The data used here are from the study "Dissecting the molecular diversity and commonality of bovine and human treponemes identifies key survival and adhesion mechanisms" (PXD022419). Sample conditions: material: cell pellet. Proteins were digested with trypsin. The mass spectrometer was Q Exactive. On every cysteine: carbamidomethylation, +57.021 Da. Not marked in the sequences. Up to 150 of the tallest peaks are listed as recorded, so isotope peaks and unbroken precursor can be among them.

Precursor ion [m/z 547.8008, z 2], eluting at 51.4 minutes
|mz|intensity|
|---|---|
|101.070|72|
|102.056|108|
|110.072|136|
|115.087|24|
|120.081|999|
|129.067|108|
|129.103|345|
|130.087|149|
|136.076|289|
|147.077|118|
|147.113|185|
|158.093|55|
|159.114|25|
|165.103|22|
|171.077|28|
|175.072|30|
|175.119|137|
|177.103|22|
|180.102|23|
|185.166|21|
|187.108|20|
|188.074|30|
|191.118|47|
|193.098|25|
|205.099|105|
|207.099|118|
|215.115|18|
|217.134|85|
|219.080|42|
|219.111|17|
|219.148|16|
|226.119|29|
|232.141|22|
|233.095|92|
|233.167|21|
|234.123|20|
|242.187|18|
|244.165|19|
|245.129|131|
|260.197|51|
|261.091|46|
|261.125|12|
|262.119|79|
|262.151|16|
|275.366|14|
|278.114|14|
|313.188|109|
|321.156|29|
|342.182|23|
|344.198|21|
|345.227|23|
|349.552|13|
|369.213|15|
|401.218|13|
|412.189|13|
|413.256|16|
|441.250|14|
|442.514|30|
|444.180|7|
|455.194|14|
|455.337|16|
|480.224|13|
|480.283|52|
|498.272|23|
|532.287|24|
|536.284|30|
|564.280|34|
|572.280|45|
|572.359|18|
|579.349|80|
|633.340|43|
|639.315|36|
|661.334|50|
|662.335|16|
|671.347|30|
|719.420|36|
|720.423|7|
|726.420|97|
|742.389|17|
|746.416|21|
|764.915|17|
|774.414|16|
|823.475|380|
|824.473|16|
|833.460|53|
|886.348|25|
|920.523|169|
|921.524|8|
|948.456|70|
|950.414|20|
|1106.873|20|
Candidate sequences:
  SSPPFVGYLK (0.99)
Mods: none | Elemental formula: C53H79N11O14 | Monoisotopic mass: 1093.5808 Da | Backbone bonds with an ion: 7 of 9 | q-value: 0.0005
Fragment ions: 120.08: imm F; 129.10: y1-H2O; 130.09: y1-NH3; 136.08: imm Y; 147.08: a2; 147.11: y1; 175.07: b2; 217.13: internal PF-CO; 242.19: y2-H2O; 245.13: internal PF; 260.20: y2; 342.18: internal PPF; 344.20: internal PFV; 401.22: internal PFVG; 441.25: internal PPFV; 480.28: y4; 498.27: internal PPFVG; 564.28: internal PFVGY; 579.35: y5; 661.33: internal PPFVGY; 662.34: internal PPFVGY M+1; 726.42: y6; 823.48: y7; 824.47: y7 M+1; 920.52: y8; 921.52: y8 M+1